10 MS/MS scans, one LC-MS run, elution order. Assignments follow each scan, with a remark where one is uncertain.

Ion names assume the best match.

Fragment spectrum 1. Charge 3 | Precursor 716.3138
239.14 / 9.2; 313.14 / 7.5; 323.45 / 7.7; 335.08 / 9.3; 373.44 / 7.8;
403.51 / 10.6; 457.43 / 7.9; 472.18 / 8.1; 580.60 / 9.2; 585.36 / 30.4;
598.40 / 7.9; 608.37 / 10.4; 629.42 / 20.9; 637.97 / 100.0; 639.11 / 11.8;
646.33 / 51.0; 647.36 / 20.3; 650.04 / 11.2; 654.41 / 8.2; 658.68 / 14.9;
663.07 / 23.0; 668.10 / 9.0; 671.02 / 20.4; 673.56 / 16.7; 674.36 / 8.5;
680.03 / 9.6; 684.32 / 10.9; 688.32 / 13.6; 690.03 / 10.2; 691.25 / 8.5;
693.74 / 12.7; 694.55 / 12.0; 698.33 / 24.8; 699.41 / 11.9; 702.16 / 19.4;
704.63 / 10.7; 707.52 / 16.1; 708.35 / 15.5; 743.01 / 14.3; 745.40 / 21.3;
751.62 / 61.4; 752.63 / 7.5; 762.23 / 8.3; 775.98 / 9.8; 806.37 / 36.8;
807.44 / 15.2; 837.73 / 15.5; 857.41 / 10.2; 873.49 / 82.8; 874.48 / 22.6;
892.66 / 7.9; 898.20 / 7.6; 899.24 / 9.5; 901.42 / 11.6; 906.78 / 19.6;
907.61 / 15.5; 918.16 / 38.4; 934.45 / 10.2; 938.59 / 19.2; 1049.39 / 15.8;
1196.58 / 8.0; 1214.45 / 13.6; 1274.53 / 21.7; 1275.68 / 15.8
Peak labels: y2+ at 335.08 | y5+ at 646.33 | y6+ at 806.37 | y7+ at 934.45 | y8+ at 1049.39 | y10+ at 1274.53 | y10++ at 637.97 | y11++ at 702.16 | y15++ at 918.16 | b2+ at 313.14 | b4+ at 457.43 | b5+ at 585.36 | b6+ at 745.40 | b6++ at 373.44 | b7+ at 873.49 | b12++ at 751.62 | b14++ at 857.41 | b15++ at 906.78 | b10-NH3+ at 1196.58 | b10-H2O++ at 598.40 | b15-H2O++ at 898.20 | y5+ M+1 at 647.36 | y6+ M+1 at 807.44 | y10+ M+1 at 1275.68
Match: (+57.02)-VRSGQC(+57.02)QPQDQC(+57.02)PDVC(+57.02)R - 0.65
Precursor neutral mass: 2145.920 Da

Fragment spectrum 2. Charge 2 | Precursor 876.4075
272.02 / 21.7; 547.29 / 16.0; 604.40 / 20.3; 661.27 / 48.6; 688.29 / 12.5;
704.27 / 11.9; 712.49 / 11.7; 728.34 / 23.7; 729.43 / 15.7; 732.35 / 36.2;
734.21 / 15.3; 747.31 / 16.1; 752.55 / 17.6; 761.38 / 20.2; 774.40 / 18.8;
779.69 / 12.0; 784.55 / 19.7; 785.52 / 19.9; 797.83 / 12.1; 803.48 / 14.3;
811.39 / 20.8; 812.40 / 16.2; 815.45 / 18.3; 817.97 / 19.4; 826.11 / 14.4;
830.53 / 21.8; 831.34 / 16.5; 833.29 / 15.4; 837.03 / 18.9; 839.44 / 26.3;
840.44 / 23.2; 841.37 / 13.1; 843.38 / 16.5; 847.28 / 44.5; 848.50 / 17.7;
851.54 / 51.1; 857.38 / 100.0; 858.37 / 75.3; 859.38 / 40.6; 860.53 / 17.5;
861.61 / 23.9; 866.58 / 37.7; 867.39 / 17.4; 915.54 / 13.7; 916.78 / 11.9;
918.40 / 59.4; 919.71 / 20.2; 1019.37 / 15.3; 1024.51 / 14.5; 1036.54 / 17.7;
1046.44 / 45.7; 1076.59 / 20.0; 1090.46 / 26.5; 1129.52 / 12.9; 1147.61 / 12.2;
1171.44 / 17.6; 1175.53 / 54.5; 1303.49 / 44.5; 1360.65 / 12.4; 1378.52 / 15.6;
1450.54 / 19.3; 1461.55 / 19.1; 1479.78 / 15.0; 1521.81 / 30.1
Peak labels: y2+ at 272.02 | y5+ at 547.29 | y6+ at 604.40 | y7+ at 661.27 | y8+ at 732.35 | y10+ at 918.40 | y11+ at 1046.44 | y12+ at 1175.53 | y13+ at 1303.49 | y14+ at 1450.54 | y15+ at 1521.81 | y15++ at 761.38 | b7+ at 833.29 | b9+ at 1019.37 | b10+ at 1090.46 | b11+ at 1147.61 | b14+ at 1378.52 | y9-H2O+ at 843.38 | b6-NH3+ at 688.29 | b11-H2O+ at 1129.52 | b14-H2O+ at 1360.65 | b15-H2O+ at 1461.55 | precursor-H2O++ at 866.58
Match: TQAFQEQGEAGGSSTPR selected as M+1 - 0.99
Chemical formula: C71H111N23O29
Explained intensity: 40%
Precursor neutral mass: 1750.800 Da (M+1 peak)

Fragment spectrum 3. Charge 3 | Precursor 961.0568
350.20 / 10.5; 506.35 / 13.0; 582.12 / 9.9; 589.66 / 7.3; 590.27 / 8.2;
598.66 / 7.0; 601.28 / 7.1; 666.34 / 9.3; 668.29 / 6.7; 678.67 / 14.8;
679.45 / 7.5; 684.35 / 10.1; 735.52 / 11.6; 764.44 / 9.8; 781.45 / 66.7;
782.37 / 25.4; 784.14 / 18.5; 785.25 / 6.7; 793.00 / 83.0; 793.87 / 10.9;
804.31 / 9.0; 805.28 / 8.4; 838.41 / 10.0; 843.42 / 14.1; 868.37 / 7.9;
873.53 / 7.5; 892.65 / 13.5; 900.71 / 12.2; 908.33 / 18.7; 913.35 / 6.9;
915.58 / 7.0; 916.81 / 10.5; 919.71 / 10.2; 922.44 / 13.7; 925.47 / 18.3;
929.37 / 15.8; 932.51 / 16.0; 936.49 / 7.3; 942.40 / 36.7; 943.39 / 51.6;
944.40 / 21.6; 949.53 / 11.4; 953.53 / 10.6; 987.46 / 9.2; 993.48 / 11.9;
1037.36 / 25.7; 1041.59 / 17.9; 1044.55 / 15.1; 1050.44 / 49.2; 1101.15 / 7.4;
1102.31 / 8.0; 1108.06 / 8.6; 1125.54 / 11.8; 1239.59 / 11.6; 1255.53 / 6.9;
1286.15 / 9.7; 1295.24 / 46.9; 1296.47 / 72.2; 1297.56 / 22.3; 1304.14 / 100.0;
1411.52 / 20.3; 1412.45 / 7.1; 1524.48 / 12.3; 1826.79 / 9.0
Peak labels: y7+ at 908.33 | y8+ at 1037.36 | y10+ at 1239.59 | y11+ at 1296.47 | y12+ at 1411.52 | y13+ at 1524.48 | y15++ at 900.71 | y18++ at 1050.44 | y19++ at 1108.06 | b4+ at 506.35 | b5+ at 666.34 | b6+ at 781.45 | b7+ at 838.41 | b8+ at 953.53 | b10++ at 598.66 | b11++ at 678.67 | b12++ at 735.52 | b13++ at 793.00 | b16++ at 922.44 | b18++ at 1044.55 | b19++ at 1102.31 | b22++ at 1304.14 | y18-H2O++ at 1041.59 | b6-NH3+ at 764.44 | b8-NH3+ at 936.49 | b16-NH3+ at 1826.79 | b16-H2O++ at 913.35 | b22-H2O++ at 1295.24 | a8+ at 925.47 | b6+ M+1 at 782.37 | y11+ M+1 at 1297.56 | y12+ M+1 at 1412.45
Match: RHLVC(+57.02)N(+0.98)GDKDC(+57.02)LDGSDEDDC(+57.02)EDVR selected as M+1 - 0.90
Chemical formula: C110H174N36O49S3
Explained intensity: 66%
Precursor neutral mass: 2880.149 Da (M+1 peak)

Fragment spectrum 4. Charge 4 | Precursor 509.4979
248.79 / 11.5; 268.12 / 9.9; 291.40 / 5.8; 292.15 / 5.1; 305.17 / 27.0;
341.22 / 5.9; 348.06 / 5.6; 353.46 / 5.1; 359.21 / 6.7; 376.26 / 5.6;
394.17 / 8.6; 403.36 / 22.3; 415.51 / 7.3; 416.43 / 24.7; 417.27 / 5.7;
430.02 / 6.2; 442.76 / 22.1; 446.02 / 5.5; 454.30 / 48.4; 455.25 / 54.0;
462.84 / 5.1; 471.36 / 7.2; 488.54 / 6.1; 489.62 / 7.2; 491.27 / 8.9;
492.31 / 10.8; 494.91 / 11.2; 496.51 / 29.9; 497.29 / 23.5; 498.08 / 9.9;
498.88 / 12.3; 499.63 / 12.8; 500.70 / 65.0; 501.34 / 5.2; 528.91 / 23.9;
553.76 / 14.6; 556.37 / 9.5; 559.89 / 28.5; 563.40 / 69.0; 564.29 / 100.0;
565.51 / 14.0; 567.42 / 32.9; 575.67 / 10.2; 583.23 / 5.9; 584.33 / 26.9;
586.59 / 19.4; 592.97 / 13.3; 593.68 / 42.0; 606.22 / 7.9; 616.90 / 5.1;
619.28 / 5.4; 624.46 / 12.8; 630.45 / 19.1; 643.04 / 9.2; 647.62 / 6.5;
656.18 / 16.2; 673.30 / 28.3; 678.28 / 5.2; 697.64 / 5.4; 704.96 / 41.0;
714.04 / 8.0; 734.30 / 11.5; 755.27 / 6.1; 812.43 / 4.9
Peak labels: y3+ at 359.21 | y4+ at 496.51 | y4++ at 248.79 | y5++ at 305.17 | y7++ at 442.76 | y8++ at 500.70 | y9++ at 528.91 | y10++ at 593.68 | y11++ at 643.04 | y12++ at 678.28 | b6++ at 376.26 | b11++ at 656.18 | b12++ at 714.04 | b6-NH3+ at 734.30 | b10-H2O++ at 567.42 | b12-H2O++ at 704.96
Match: (+57.02)-QQTQHAVEGDC(+57.02)DIHVLK - 0.70; else QQTQH(+57.02)AVEGDC(+57.02)DIHVLK - 0.15
Precursor neutral mass: 2033.962 Da

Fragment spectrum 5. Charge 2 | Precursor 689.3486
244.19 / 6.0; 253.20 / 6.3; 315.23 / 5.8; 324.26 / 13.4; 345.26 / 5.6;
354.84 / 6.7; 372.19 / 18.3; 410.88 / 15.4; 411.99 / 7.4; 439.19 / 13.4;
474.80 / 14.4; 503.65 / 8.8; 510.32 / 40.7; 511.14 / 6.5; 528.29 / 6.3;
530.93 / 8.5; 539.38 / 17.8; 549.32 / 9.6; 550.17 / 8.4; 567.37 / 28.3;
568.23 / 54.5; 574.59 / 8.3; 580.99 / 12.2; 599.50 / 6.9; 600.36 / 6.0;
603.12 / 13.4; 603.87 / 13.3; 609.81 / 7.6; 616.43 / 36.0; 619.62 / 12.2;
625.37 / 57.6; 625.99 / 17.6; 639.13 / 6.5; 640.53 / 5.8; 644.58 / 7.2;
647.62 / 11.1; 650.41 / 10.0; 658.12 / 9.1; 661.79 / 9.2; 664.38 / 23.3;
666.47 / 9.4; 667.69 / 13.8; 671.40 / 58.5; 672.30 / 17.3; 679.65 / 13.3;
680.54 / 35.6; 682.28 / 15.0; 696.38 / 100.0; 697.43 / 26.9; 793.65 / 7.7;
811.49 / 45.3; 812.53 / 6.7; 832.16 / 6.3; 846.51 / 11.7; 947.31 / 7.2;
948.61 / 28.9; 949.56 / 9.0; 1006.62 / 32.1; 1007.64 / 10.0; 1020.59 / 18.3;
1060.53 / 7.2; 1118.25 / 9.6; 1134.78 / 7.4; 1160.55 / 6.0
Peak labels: y4+ at 372.19 | y5+ at 528.29 | y6+ at 599.50 | y7+ at 696.38 | y8+ at 811.49 | y9+ at 948.61 | y9++ at 474.80 | y11+ at 1134.78 | y11++ at 568.23 | y13++ at 639.13 | b3+ at 244.19 | b6+ at 567.37 | b7+ at 682.28 | b10+ at 1006.62 | b12+ at 1160.55 | b12++ at 580.99 | b13++ at 616.43 | y8-H2O+ at 793.65 | b6-H2O+ at 549.32 | b7-H2O+ at 664.38 | a6+ at 539.38 | y10++ or y5-H2O+ at 510.32 | precursor-H2O++ at 680.54 | y7+ M+1 at 697.43 | y8+ M+1 at 812.53 | y9+ M+1 at 949.56 | b10+ M+1 at 1007.64
Match: TAADAHDPARPGAK - 0.99
Chemical formula: C57H92N20O20
Explained intensity: 57%
Precursor neutral mass: 1376.683 Da

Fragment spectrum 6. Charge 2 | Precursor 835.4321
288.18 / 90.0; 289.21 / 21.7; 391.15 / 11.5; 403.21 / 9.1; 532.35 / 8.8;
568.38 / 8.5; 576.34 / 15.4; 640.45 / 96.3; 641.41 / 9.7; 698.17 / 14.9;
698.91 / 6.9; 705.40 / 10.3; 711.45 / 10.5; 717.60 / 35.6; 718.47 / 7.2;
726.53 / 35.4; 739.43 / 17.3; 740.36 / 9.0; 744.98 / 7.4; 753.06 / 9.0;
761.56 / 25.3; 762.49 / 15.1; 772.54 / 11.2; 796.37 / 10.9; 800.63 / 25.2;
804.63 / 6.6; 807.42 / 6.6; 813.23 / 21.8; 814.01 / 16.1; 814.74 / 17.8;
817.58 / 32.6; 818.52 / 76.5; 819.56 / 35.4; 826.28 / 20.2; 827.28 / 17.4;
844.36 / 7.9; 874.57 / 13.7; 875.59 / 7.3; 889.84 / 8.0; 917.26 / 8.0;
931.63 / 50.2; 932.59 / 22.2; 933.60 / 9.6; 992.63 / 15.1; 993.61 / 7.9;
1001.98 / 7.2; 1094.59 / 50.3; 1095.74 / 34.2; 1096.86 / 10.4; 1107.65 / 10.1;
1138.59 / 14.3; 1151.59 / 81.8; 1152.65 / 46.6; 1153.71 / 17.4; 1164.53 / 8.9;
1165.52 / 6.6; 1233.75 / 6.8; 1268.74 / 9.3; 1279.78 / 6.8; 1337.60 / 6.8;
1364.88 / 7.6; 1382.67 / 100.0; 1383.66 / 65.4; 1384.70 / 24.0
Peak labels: y2+ at 288.18 | y3+ at 403.21 | y4+ at 532.35 | y5+ at 717.60 | y6+ at 818.52 | y7+ at 931.63 | y8+ at 1094.59 | y9+ at 1151.59 | y10+ at 1279.78 | y10++ at 640.45 | y11++ at 698.17 | y12++ at 726.53 | b4+ at 391.15 | b6+ at 576.34 | b7+ at 739.43 | b10+ at 1138.59 | b12+ at 1382.67 | b12-H2O+ at 1364.88 | precursor-H2O++ at 826.28 | y5+ M+1 at 718.47 | b7+ M+1 at 740.36 | y6+ M+1 at 819.56 | y7+ M+1 at 932.59 | y8+ M+1 at 1095.74 | y9+ M+1 at 1152.65 | b12+ M+1 at 1383.66
Match: FAGDKGYLTK(+57.02)EDLR - 0.70
Precursor neutral mass: 1668.850 Da

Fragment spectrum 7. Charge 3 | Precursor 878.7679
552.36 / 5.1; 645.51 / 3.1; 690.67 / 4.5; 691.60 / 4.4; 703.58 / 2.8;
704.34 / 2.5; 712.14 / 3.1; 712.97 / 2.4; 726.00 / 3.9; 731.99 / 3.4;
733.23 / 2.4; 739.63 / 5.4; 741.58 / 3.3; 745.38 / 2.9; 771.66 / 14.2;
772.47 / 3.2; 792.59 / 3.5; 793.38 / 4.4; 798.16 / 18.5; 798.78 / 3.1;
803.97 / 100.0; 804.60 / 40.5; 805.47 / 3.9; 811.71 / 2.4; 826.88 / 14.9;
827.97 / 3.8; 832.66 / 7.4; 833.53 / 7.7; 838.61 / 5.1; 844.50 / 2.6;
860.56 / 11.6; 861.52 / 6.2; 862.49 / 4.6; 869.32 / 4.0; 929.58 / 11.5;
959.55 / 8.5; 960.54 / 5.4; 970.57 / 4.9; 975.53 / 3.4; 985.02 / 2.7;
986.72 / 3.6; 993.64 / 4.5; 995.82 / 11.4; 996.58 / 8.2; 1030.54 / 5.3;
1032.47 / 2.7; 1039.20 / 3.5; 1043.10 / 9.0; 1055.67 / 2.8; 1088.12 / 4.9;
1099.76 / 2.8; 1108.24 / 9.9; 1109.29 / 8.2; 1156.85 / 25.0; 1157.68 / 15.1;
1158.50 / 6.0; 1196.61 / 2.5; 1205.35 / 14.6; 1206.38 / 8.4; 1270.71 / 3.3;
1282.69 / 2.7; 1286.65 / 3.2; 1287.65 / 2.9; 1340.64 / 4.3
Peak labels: y10+ at 1030.54 | y13+ at 1286.65 | y19++ at 995.82 | y21++ at 1108.24 | y22++ at 1156.85 | y22+++ at 771.66 | y23++ at 1205.35 | y23+++ at 803.97 | b7+ at 645.51 | b10+ at 970.57 | b22++ at 1088.12 | y9+ or b20++ at 959.55 | y13+ M+1 at 1287.65
Match: PGAPPPQPLDLQHGAQAGANTRPC(+57.02)PS - 0.90
Chemical formula: C112H176N36O36S
Explained intensity: 41%
Precursor neutral mass: 2633.282 Da

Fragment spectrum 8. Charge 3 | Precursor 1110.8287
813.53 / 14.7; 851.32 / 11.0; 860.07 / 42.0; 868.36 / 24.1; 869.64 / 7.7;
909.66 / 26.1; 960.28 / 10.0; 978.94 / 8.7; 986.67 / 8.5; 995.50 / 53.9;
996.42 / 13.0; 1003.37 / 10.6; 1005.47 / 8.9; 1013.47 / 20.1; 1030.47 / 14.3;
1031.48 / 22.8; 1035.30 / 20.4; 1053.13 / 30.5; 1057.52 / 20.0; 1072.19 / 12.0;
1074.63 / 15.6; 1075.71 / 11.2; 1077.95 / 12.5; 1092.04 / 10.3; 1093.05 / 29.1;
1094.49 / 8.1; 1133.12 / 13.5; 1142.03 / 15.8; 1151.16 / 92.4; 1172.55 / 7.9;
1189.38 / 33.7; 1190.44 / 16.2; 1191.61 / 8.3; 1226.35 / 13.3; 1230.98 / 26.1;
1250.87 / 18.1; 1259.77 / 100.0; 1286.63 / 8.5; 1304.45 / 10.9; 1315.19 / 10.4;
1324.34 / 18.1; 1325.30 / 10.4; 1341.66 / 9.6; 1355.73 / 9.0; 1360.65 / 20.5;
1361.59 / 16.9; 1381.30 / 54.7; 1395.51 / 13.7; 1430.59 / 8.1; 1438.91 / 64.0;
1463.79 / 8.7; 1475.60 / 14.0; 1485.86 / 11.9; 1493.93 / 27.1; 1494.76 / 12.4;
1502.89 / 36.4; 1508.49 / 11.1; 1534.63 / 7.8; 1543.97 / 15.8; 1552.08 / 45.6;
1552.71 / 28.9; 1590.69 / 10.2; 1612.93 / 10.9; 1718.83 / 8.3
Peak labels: y7+ at 868.36 | y8+ at 1031.48 | y10+ at 1189.38 | y11+ at 1304.45 | y13+ at 1475.60 | y14+ at 1590.69 | y15+ at 1718.83 | y15++ at 860.07 | y16++ at 909.66 | y17++ at 960.28 | y18++ at 995.50 | y19++ at 1053.13 | y21++ at 1151.16 | y22++ at 1230.98 | y23++ at 1259.77 | y24++ at 1324.34 | y25++ at 1381.30 | y26++ at 1438.91 | y27++ at 1502.89 | y28++ at 1552.08 | y28+++ at 1035.30 | y29+++ at 1077.95 | b7+ at 813.53 | b9+ at 1030.47 | b11+ at 1226.35 | b12+ at 1341.66 | b25++ at 1355.73 | y10-NH3+ at 1172.55 | y11-H2O+ at 1286.63 | b13-NH3+ at 1395.51 | y8-H2O+ or b9-NH3+ at 1013.47 | y10+ M+1 at 1190.44
Match: VQVQDNEGC(+57.02)PVDATVKDNGN(+0.98)GTYSC(+57.02)SYVPR - 0.65; else VQVQDNEGC(+57.02)PVDATVKDN(+0.98)GNGTYSC(+57.02)SYVPR - 0.25
Precursor neutral mass: 3329.464 Da

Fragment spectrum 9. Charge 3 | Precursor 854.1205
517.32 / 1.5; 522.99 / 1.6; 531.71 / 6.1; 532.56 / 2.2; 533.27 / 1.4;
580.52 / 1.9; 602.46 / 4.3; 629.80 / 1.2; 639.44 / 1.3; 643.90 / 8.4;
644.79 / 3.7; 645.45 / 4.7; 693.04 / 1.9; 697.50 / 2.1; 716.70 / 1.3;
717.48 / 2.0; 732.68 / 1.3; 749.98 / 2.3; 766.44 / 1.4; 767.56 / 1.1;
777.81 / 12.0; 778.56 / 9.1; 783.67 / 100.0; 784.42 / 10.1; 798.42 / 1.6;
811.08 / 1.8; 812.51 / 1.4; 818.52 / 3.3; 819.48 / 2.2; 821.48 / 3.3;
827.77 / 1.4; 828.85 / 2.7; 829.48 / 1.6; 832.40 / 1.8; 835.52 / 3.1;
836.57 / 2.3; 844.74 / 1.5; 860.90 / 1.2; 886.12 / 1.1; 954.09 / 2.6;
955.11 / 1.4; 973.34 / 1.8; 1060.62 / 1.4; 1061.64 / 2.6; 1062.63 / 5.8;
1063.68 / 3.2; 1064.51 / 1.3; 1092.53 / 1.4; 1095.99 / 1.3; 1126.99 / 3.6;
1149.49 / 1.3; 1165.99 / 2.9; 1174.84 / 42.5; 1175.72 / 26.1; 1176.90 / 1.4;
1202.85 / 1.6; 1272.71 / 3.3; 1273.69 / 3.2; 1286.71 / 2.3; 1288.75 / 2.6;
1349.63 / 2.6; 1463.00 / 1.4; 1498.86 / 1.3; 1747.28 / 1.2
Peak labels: y5+ at 602.46 | y6+ at 717.48 | y7+ at 818.52 | y11+ at 1288.75 | y15++ at 828.85 | y17++ at 954.09 | y21++ at 1174.84 | y21+++ at 783.67 | y22+++ at 821.48 | b12+ at 1272.71 | y7+ M+1 at 819.48 | b12+ M+1 at 1273.69
Match: VIPSQEHLTGPLPEPFTN(+0.98)GEIRK - 0.95
Chemical formula: C115H182N30O36
Explained intensity: 52%
Precursor neutral mass: 2559.340 Da

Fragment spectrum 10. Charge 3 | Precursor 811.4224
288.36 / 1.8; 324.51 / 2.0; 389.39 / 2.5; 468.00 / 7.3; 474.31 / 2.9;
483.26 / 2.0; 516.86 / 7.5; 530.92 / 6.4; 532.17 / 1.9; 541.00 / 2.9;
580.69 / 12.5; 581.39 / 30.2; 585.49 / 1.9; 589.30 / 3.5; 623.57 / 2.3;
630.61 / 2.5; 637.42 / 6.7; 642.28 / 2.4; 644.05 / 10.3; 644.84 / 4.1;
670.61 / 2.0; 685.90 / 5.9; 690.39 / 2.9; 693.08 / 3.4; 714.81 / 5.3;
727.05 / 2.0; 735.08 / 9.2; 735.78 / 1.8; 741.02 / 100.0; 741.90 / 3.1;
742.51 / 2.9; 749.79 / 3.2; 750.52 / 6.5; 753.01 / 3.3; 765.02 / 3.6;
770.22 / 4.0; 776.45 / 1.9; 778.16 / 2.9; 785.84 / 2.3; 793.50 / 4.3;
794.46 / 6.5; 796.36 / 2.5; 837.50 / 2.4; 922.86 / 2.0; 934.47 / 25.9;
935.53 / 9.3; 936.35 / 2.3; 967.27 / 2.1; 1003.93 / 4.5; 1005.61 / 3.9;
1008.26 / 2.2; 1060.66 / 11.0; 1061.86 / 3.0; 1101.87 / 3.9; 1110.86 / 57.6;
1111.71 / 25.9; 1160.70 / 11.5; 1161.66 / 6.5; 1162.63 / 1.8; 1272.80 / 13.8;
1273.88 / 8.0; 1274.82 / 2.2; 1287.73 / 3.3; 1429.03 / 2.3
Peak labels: y2+ at 288.36 | y4+ at 474.31 | y5+ at 589.30 | y6+ at 690.39 | y7+ at 837.50 | y8+ at 934.47 | y8++ at 468.00 | y10+ at 1160.70 | y14++ at 765.02 | y20++ at 1110.86 | b9+ at 1005.61 | b11++ at 580.69 | b12+ at 1272.80 | y20-H2O+++ at 735.08 | y20+++ or b14-H2O++ at 741.02 | y8+ M+1 at 935.53 | y10+ M+1 at 1161.66
Match: VIPSQEHLTGPLPEPFTN(+0.98)GEIR - 0.98
Chemical formula: C109H170N28O35
Explained intensity: 55%
Precursor neutral mass: 2431.245 Da

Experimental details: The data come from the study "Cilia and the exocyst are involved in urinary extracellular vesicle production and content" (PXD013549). The biological source of the sample is Canis lupus familiaris. Peptides were produced with trypsin as the protease. Instrument = LTQ Orbitrap Elite. Fragment tolerance: 0.5 m/z.